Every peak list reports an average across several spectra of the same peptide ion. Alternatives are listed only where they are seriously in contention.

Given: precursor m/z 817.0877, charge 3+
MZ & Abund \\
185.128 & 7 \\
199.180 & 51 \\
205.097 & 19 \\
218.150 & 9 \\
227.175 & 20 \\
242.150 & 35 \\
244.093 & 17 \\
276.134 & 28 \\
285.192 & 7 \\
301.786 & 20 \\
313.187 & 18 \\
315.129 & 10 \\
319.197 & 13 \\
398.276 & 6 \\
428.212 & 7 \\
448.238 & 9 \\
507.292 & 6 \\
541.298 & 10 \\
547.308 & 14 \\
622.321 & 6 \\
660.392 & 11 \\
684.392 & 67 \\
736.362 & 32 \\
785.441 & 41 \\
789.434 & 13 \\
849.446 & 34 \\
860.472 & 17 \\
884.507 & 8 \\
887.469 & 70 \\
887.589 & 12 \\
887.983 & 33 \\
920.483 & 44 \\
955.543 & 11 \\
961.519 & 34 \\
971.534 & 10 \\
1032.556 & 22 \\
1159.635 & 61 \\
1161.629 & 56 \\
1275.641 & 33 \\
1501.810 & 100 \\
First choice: LKAFDH(+79.97)RLIDQATAEIVETAK
Chance of being right: 99%
Modifications: phosphorylation on H6
Elemental formula: C105H174N29O36P
Theoretical neutral mass: 2448.2414 Da
Share of listed intensity explained: 32%
Backbone bonds with an ion: 11 of 20
Protein: Small ribosomal subunit protein uS10 (rpsJ, P0A7R5)
Protein positions: 10-30
Taxon: Escherichia coli
Order not shown by the fragments: L1-R7, D10-Q11, A20-K21
Labelled peaks:
mz,ion
218.150,y(2)
319.197,y(3)
448.238,y(4)
547.308,y(5)
660.392,y(6)
789.434,y(7)
860.472,y(8)
961.519,y(9)
1032.556,y(10)
1275.641,y(12)
1501.810,y(14)
736.362,b(12)-NH3++
315.129,internal DQA
428.212,internal IDQA

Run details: Sample from Escherichia coli. Fragmented using HCD.